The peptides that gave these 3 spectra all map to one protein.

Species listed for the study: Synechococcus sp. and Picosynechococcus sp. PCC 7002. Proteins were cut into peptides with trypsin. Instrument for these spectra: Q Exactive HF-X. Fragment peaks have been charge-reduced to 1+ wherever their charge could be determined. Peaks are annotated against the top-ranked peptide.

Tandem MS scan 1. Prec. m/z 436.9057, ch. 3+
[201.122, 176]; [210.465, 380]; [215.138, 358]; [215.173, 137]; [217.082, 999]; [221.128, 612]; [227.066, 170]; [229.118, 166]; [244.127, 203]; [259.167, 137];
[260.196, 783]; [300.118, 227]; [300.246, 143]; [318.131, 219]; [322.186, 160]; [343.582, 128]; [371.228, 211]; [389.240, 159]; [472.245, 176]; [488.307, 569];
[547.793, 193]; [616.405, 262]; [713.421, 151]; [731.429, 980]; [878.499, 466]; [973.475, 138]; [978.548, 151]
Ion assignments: 260.196 y2 +LK, 389.240 y3 +E, 488.307 y4 +V, 616.405 y5 +K, 731.429 y6 +N[Deamidated], 878.499 y7 +F, 547.793 y9++ +DT, 215.138 b2 +LT, 371.228 y3-H2O, 713.421 y6-H2O, 201.122 int. VE-CO, 217.082 int. TD, 229.118 int. VE, 244.127 int. N[Deamidated]K, 300.118 int. TDT-H2O, 318.131 int. TDT
Assignment: LTDTFN[Deamidated]KVELK, high

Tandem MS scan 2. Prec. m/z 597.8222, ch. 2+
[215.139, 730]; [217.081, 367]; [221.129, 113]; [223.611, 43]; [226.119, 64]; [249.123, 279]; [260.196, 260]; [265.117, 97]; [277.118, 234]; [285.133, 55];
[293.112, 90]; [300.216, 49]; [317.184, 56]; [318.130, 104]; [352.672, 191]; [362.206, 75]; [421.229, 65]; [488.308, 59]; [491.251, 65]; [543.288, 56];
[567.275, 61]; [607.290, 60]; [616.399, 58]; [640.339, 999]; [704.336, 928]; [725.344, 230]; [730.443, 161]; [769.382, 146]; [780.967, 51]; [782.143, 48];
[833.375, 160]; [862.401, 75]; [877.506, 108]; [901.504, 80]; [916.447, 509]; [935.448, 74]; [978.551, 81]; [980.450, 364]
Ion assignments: 260.196 y2 +LK, 488.308 y4 +VE, 616.399 y5 +K, 730.443 y6 +N, 877.506 y7 +F, 978.551 y8 +T, 217.081 b2 +TD, 318.130 b3 +T, 935.448 b8
Assignment: TDTFNKVELK, high

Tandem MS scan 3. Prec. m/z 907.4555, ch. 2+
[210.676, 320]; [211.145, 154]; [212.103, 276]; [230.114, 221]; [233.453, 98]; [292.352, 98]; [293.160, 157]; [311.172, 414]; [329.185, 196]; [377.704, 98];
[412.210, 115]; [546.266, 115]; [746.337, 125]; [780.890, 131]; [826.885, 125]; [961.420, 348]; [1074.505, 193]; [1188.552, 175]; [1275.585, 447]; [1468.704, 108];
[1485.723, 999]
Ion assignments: 546.266 y4, 746.337 y6 +AE, 961.420 y8 +SQ, 1074.505 y9 +I, 1188.552 y10 +N, 1275.585 y11 +S, 1485.723 y13 +PL, 230.114 b2 +QT, 329.185 b3 +V, 1468.704 y13-NH3, 212.103 b2-H2O, 311.172 b3-H2O, 211.145 int. PL
Assignment: QTVPLSNISQAEQQDR, high

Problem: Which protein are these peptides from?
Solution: Phycobiliprotein ApcE (apcE, O68973, Picosynechococcus sp.).

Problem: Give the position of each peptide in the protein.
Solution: QTVPLSNISQAEQQDR (18-33), LTDTFNKVELK (718-728), TDTFNKVELK (719-728).

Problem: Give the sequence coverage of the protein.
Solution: Together they cover 27 out of 886 residues (3%).